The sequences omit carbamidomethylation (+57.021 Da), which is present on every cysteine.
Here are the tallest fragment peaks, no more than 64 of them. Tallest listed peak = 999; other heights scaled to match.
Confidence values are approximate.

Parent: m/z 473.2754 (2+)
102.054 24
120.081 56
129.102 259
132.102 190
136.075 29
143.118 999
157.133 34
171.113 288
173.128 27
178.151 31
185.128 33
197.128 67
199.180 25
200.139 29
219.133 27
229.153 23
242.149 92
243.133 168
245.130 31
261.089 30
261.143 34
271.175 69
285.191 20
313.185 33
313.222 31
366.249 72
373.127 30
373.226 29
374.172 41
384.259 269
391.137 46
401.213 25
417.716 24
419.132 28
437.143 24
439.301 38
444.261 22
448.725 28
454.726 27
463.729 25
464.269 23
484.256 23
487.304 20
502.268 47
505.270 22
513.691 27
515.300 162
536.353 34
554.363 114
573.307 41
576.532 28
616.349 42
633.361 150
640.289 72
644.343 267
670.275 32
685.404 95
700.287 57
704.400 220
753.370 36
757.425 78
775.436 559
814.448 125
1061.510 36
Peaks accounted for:
y1: 132.10
y2: 261.14
y4: 505.27
y5: 633.36
y6: 704.40
y7: 775.44
b2: 171.11
b3: 242.15
b4: 313.19
b6: 554.36
b7: 685.40
b8: 814.45
y2-H2O: 243.13
y3-H2O: 374.17
y7-H2O: 757.43
b6-H2O: 536.35
a2: 143.12
a4: 285.19
prec-H2O²⁺: 464.27
int. LA-CO: 157.13
int. LA: 185.13
int. AK: 200.14
int. LM: 245.13
int. ME: 261.09
int. AAK: 271.18
int. AKL: 313.22
int. KLM: 373.23
int. LAAK: 384.26
int. AKLM: 444.26
int. KLME: 502.27
Imm-E: 102.05
Top hit: GLAAKLMEL (confidence 99%)
Formula: C42H76N10O12S; Precursor error: -0.3 ppm; Bonds covered: 7 of 8; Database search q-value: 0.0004; Protein match: N-alpha-acetyltransferase 20 (NAA20, P61599); Location: 87-95; Order taken from the database: G1-L2

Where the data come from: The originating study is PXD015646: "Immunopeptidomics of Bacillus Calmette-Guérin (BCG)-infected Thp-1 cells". Recorded for this sample: organism: Homo sapiens infected with Mycobacterium bovis BCG; strain: THP-1; material: macrophage-like cells (PMA-differentiated); treatment: infection with BCG-GFP; extract: HLA class I-bound peptides (W6/32 immunoprecipitation); fraction: pooled odd HPLC fractions. These peptides were analyzed without prior protease digestion. MS/MS acquired on Orbitrap Fusion Lumos.